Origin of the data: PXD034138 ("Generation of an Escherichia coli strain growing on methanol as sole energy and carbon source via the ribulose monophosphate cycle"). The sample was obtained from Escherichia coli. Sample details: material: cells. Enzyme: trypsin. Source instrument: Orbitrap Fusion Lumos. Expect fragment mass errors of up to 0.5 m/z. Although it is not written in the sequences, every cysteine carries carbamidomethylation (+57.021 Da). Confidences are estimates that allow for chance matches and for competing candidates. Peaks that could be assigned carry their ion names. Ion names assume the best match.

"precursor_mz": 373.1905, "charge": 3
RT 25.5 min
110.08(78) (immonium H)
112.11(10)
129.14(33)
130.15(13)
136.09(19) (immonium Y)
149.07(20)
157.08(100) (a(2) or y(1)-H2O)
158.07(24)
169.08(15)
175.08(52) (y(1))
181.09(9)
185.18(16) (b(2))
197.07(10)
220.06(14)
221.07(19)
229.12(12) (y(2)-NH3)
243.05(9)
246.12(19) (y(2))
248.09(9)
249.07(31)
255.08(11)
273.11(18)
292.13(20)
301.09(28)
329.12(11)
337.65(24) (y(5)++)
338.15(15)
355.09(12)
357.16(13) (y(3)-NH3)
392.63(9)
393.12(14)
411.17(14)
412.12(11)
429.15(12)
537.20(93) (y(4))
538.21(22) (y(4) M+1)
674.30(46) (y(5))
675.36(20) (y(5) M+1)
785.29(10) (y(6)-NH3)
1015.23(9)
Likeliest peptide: AIMQHYQAR
Estimated confidence: secure
Formula: C48H76N16O13S
Matched intensity: 57%
Protein: Glutamate-pyruvate aminotransferase AlaA (alaA, P0A959)
Position in protein: 80-88
Taxon: Escherichia coli